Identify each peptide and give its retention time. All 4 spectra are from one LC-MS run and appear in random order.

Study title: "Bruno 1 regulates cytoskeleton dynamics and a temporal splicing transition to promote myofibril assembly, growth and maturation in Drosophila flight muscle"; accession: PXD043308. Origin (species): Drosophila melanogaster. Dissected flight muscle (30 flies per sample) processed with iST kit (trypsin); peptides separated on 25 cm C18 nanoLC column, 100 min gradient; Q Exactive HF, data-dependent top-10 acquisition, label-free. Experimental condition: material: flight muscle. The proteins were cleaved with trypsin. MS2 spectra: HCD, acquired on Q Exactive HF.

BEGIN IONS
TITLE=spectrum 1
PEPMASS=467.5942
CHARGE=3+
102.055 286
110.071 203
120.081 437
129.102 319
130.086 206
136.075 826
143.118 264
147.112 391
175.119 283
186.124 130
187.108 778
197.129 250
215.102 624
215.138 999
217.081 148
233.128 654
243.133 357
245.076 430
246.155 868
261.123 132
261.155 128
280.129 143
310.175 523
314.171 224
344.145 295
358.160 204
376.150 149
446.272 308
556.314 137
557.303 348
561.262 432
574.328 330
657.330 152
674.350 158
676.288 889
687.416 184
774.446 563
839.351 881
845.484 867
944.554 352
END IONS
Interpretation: LEDVVASIQK[+57.0215]NK [0.90]
Labelled peaks:
  147.112 y1+
  261.155 y2+
  446.272 y3+
  574.328 y4+
  687.416 y5+
  774.446 y6+
  845.484 y7+
  944.554 y8+
  243.133 b2+
  358.160 b3+
  129.102 y1-H2O+
  130.086 y1-NH3+
  557.303 y4-NH3+
  215.138 a2+
  314.171 DVV internal
  344.145 EDV internal
  102.055 immonium E
Eluted at 42.2 min

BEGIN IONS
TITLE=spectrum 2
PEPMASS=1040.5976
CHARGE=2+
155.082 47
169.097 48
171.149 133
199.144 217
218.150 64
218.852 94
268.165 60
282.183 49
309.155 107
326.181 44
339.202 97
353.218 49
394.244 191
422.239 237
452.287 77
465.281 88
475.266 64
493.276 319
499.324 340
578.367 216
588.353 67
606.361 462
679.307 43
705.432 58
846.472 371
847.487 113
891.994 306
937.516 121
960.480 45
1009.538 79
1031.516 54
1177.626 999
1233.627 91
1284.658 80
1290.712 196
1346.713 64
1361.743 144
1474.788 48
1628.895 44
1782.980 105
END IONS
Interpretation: VVVPGPGLALPAYPSYPALAK [0.99]
Labelled peaks:
  218.150 y2+
  499.324 y5+
  846.472 y8+
  1009.538 y9+
  1177.626 y11+
  1290.712 y12+
  1361.743 y13+
  1628.895 y16+
  1782.980 y18+
  891.994 y18++
  199.144 b2+
  452.287 b5+
  606.361 b7+
  588.353 b7-H2O+
  171.149 a2+
  578.367 a7+
  155.082 PG internal
  169.097 PA internal
  268.165 PGL internal
  282.183 ALP internal
  309.155 PGPG internal
  339.202 PGLA internal
  353.218 VVPG internal
  422.239 PGPGL internal
  493.276 PGPGLA internal
  679.307 PAYPSY internal
Eluted at 68.9 min

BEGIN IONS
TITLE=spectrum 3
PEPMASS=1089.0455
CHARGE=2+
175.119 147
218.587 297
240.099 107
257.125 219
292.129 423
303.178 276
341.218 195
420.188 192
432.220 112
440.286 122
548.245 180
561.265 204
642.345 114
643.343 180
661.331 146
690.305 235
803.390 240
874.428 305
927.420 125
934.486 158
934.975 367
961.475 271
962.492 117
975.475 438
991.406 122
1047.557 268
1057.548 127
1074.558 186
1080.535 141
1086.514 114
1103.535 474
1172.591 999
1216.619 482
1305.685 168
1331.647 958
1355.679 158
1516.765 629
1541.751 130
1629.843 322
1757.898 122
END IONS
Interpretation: YQQQLK[+57.0215]DIQTALEEEQR [0.90]
Labelled peaks:
  175.119 y1+
  303.178 y2+
  432.220 y3+
  561.265 y4+
  690.305 y5+
  803.390 y6+
  874.428 y7+
  975.475 y8+
  1103.535 y9+
  1216.619 y10+
  1331.647 y11+
  1516.765 y12+
  1629.843 y13+
  1757.898 y14+
  292.129 b2+
  420.188 b3+
  548.245 b4+
  661.331 b5+
  961.475 b7+
  1074.558 b8+
  1086.514 y9-NH3+
  934.486 y15-H2O++
  934.975 y15-NH3++
  1080.535 parent-NH3++
  257.125 QQ internal
Eluted at 55.9 min

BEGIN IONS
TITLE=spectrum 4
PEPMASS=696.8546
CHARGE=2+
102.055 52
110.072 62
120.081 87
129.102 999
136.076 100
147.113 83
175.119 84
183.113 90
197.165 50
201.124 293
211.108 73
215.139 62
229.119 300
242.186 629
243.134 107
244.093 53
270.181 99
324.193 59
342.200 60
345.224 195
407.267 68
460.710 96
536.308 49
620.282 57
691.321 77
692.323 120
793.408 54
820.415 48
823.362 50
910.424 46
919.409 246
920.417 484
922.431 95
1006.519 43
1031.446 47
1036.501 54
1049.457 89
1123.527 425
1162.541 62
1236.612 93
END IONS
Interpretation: [+57.0215]-VLSNEEQEFIK [0.85]; else another sequence or form [0.15]
Labelled peaks:
  147.113 y1+
  407.267 y3+
  536.308 y4+
  793.408 y6+
  1036.501 y8+
  1123.527 y9+
  1236.612 y10+
  270.181 b2+
  129.102 a1+
  242.186 a2+
  183.113 LS-H2O internal
  201.124 LS internal
  244.093 NE internal
  102.055 immonium E
  120.081 immonium F
Eluted at 48.8 min